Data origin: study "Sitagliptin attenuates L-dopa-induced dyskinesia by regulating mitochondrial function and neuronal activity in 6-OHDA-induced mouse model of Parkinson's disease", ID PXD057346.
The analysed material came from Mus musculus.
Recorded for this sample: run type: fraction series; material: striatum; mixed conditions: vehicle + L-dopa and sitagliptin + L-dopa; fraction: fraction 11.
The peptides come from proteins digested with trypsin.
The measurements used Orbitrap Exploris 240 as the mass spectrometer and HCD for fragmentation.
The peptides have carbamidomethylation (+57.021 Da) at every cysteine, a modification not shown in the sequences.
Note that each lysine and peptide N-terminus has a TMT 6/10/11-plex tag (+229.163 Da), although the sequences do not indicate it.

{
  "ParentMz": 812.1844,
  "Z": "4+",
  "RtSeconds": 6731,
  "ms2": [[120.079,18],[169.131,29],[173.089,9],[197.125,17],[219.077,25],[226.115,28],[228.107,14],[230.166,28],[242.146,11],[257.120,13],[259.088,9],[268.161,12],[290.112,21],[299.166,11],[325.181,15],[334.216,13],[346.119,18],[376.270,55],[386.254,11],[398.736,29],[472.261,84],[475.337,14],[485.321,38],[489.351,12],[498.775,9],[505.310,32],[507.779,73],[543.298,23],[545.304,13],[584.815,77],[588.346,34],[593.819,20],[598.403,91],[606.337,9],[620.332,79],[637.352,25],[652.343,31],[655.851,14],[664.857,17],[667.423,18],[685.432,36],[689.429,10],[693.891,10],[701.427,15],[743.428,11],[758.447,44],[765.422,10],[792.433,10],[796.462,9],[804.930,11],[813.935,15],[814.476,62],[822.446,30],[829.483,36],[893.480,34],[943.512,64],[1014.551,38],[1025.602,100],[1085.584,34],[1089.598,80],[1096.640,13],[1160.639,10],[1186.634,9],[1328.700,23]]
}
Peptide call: GVVISEEAATAAIQGAVAM(+15.99)AAPVAGLM(+15.99)EK
Assignment confidence: confident
PTMs: oxidation on M19 and oxidation on M27 | Intensity explained: 61% | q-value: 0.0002 | Protein: (E3-independent) E2 ubiquitin-conjugating enzyme UBE2O (Ube2o, Q6ZPJ3) | Location: 770-798 | Organism: Mus musculus | Neutral mass: 3244.708 Da | Order taken from the database: G1-V2, I13-A20, P22-V23
Peak labels:
ion	m/z
y1	376.270
y2	505.310
y3	652.343
y4	765.422
y5	822.446
y6	893.480
y8	1089.598
y8(2+)	545.304
y9	1160.639
b2	386.254
b3	485.321
b4	598.403
b5	685.432
b6	814.476
b7	943.512
b8	1014.551
b9	1085.584
b10	1186.634
b12	1328.700
y3-CH4SO	588.346
y4-CH4SO	701.427
y5-CH4SO	758.447
y6-CH4SO	829.483
y8-CH4SO	1025.602
y9-CH4SO	1096.640
b5-H2O	667.423
b6-H2O	796.462
int(AVA)	242.146
int(QGA)	257.120
int(APV)	268.161
int(AM(+15.99)A)	290.112
int(IQG)	299.166
int(PVAG)	325.181
int(SEE)	346.119
whole tag	230.166